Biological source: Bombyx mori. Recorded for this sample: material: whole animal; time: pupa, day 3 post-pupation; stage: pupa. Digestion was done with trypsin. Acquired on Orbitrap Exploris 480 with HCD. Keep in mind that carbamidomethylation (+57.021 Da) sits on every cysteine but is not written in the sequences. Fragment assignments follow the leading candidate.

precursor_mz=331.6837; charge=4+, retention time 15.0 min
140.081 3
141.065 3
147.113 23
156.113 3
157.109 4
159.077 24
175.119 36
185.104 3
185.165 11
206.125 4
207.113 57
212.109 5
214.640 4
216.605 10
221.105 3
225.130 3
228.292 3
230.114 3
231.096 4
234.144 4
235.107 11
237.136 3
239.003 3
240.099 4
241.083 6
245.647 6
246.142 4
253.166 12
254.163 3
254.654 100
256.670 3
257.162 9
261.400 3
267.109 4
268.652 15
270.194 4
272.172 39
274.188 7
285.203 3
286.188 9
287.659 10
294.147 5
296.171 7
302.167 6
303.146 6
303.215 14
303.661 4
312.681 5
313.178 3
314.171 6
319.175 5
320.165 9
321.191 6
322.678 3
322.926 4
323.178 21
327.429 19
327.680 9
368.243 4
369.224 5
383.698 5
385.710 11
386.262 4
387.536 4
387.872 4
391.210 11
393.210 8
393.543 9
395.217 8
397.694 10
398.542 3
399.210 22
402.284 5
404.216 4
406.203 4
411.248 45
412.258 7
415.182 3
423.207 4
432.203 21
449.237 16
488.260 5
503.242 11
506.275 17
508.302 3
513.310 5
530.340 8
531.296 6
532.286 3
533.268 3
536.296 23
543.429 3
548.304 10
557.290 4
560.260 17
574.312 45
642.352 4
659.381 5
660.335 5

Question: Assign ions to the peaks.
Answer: [(147.113, "y(1)"), (253.166, "b(2)-NH3"), (257.162, "y(4)-NH3^2"), (268.652, "b(4)^2"), (270.194, "b(2)"), (285.203, "y(2)-H2O"), (286.188, "y(2)-NH3"), (303.215, "y(2)"), (321.191, "y(5)-H2O^2"), (327.429, "prec-NH3^4"), (327.680, "prec-NH3^4 M+1"), (385.710, "y(6)-H2O^2"), (393.210, "b(9)^3"), (393.543, "b(9)^3 M+1"), (397.694, "b(6)^2"), (402.284, "y(3)"), (404.216, "y(9)^3"), (508.302, "a(4)"), (530.340, "y(4)"), (536.296, "b(4)"), (659.381, "y(5)")]

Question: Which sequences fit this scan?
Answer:
- LREHEEQVRK, 0.99